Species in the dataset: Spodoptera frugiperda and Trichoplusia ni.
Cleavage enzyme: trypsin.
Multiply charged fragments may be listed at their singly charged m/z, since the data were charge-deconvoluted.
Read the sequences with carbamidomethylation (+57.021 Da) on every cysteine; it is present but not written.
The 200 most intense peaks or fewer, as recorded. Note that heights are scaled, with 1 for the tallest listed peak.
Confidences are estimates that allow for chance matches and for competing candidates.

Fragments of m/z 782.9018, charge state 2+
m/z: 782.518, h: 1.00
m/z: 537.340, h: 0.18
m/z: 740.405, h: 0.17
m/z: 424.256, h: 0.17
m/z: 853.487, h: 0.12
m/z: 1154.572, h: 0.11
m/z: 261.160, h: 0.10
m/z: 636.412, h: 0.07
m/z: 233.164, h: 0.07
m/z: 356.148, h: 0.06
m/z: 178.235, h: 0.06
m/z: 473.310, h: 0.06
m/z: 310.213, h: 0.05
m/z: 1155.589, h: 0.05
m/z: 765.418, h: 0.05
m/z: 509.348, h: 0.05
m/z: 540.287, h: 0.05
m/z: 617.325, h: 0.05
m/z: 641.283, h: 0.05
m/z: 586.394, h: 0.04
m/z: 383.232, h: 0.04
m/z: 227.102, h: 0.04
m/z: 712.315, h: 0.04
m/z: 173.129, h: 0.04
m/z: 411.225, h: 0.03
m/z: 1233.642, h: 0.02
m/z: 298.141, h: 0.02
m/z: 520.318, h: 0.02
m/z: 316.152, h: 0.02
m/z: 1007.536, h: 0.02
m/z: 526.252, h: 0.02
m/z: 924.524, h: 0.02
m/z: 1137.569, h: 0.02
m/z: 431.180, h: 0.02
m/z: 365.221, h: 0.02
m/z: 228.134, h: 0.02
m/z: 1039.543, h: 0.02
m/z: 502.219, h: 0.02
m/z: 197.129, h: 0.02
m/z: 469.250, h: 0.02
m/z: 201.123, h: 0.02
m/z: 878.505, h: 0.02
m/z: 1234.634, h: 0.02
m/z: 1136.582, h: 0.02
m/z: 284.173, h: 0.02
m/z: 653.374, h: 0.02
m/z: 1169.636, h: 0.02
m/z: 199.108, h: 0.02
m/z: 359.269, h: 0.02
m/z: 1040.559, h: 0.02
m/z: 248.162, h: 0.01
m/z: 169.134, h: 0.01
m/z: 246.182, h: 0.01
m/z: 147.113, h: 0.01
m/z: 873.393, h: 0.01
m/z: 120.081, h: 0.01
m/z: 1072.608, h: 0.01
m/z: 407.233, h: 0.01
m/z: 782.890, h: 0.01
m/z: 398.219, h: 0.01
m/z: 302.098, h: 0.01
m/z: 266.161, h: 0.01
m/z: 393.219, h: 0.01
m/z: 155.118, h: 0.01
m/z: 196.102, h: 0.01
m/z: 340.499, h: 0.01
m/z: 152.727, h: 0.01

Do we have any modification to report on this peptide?
Yes, namely cyclisation to pyroglutamate on the N-terminus.

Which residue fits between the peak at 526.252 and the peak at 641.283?
Gap 115.031: aspartate (D), residue mass 115.027.

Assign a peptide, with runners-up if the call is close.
{"[-17.0265]-QVSIDDALSLAANHK": "firm"}

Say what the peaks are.
147.11 y(1)+, 284.17 y(2)+, 398.22 y(3)+, 469.25 y(4)+, 540.29 y(5)+, 653.37 y(6)+, 740.41 y(7)+, 853.49 y(8)+, 924.52 y(9)+, 1039.54 y(10)+, 1154.57 y(11)+, 298.14 b(3)+, 411.23 b(4)+, 526.25 b(5)+, 641.28 b(6)+, 712.32 b(7)+, 266.16 y(2)-H2O+, 1136.58 y(11)-H2O+, 1137.57 y(11)-NH3+, 393.22 b(4)-H2O+, 383.23 a(4)+, 302.10 internal DDA, 316.15 internal SID, 431.18 internal SIDD

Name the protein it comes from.
Vacuolar protein sorting-associated protein 11 homolog (LOC113499665, A0A7E5W690, Trichoplusia ni), residues 474 to 488.

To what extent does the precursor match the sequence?
The m/z calculates to 782.9019, so the error is -0.2 ppm.

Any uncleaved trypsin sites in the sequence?
No.